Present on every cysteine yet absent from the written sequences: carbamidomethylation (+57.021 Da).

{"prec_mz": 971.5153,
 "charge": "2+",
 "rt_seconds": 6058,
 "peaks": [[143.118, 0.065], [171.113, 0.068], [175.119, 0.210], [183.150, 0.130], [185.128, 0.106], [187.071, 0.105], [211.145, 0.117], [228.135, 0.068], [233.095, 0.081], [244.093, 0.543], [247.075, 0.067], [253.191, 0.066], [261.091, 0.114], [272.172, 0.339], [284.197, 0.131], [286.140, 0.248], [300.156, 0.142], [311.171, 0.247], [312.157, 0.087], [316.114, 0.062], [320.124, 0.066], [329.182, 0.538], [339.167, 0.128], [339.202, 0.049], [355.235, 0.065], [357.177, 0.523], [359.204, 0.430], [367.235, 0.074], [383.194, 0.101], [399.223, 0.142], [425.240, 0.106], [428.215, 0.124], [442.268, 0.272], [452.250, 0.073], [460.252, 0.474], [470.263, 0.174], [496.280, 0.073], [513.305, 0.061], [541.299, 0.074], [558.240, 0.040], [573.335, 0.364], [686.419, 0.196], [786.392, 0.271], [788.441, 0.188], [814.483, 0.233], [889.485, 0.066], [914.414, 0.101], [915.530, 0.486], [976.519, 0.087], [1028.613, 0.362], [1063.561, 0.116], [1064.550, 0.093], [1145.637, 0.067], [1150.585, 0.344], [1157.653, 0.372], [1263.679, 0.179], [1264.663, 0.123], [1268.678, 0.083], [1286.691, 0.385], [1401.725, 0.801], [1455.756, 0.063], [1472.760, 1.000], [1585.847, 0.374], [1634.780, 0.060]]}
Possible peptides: {"ADGLLADEELTQLLTSPR": "99%"}
Modified residues: none; Elemental formula: C83H140N22O31; Precursor error: +5.4 ppm; Backbone bonds with an ion: 16 of 17; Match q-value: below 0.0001; Taxon: Myxococcus xanthus; Residues whose order the peaks leave open: A1-D2
Peak labels: 1472.76: y13, 1401.73: y12, 244.09: b3, 329.18: a4, 357.18: b4, 915.53: y8, 460.25: y4, 359.20: y3, 1286.69: y11, 1585.85: y14, 1157.65: y10, 573.34: y5, 1028.61: y9, 272.17: y2, 442.27: a5, 286.14: internal-DGL, 814.48: y7, 175.12: y1, 686.42: y6, 470.26: b5, 300.16: internal-LAD, 399.22: internal-DGLL, 284.20: internal-GLL, 339.17: b4-18, 185.13: internal-LA, 187.07: b2, 914.41: b9, 1268.68: y11-18, 541.30: b6, 452.25: b5-18, 171.11: internal-GL, 143.12: internal-GL-28, 355.24: internal-QLL, 316.11: internal-ADE, 513.31: a6

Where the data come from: organism=Myxococcus xanthus DK 1622. Experimental condition: strain: DK1622 derivative. Digest: trypsin. Acquisition instrument: Q Exactive.